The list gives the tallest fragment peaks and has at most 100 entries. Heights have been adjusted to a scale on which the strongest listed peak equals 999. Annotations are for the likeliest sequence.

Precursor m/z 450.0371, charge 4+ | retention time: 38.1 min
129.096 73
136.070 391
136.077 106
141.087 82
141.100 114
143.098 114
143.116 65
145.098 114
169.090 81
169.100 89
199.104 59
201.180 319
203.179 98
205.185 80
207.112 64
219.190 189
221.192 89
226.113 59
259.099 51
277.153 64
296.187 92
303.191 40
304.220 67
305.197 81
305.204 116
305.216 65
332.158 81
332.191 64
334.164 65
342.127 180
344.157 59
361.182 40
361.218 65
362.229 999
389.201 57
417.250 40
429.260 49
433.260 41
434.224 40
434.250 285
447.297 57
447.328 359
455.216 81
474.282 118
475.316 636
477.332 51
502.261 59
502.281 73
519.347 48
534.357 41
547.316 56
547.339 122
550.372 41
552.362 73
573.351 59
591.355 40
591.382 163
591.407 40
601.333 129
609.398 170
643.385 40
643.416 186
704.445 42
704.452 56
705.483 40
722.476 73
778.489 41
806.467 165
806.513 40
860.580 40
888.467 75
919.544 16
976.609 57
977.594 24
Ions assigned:
y2 552.362
y3 609.398
y3²⁺ 305.197
y4 722.476
b1 362.229
b2 475.316
b4 643.416
b5 806.467
b6 919.544
y2-H2O 534.357
y3-H2O 591.382
y3-H2O²⁺ 296.187
y4-H2O 704.452
a2 447.328
PAY internal 332.158
PAYLG internal 502.261
PAYLGV internal 601.333
imm. Y 136.077
Proposed peptide: (+304.21)-GIPAYLGVLGTK(+304.21)
Match probability: 0.99
Molecular formula: C70[13C]14H141N19[15N]2O21 | Monoisotopic mass: 1796.1021 Da | Mass error: +9.5 ppm | Bonds covered: 8 of 11 | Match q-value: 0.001 | Order not fixed by the main ion series: P3-A4, G7-V8, T11-K12

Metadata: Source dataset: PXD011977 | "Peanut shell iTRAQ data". The analysed material came from Arachis hypogaea. Proteins were cut into peptides with trypsin. Spectrometer: TripleTOF 5600.